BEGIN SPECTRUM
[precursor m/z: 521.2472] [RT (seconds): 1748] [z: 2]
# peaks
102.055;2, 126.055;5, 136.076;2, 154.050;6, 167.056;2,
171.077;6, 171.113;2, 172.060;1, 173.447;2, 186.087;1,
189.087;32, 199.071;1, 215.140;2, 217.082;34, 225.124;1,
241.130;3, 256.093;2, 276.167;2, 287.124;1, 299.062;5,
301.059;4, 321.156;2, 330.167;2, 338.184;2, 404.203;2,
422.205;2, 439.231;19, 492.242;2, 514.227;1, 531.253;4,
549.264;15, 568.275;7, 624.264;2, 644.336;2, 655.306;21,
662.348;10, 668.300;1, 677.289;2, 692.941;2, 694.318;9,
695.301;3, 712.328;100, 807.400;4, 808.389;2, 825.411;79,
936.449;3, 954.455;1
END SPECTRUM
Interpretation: SELGSETRY
Chance of being right: 0.99
Mods: none
Chemical formula: C43H68N12O18
Theoretical neutral mass: 1040.4775 Da
Precursor error: +2.3 ppm
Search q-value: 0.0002
Source protein: YY1-associated protein 1 (YY1AP1, Q9H869)
Order not shown by the fragments: R8-Y9
Annotation:
imm. E 102.055
imm. Y 136.076
internal-LG 171.113
a(2) 189.087
b(2)-H2O 199.071
b(2) 217.082
y(2)-NH3 321.156
b(3) 330.167
y(2) 338.184
y(7)-H2O(2+) 404.203
y(3)-NH3 422.205
y(3) 439.231
y(4) 568.275
y(5) 655.306
y(6)-H2O 694.318
y(6)-NH3 695.301
y(6) 712.328
y(7)-H2O 807.400
y(7)-NH3 808.389
y(7) 825.411
y(8)-H2O 936.449
y(8) 954.455

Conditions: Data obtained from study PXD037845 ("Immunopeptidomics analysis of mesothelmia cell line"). Organism of origin: Homo sapiens. Take into account that no protease digestion was applied to these peptides. Instrument: Orbitrap Fusion.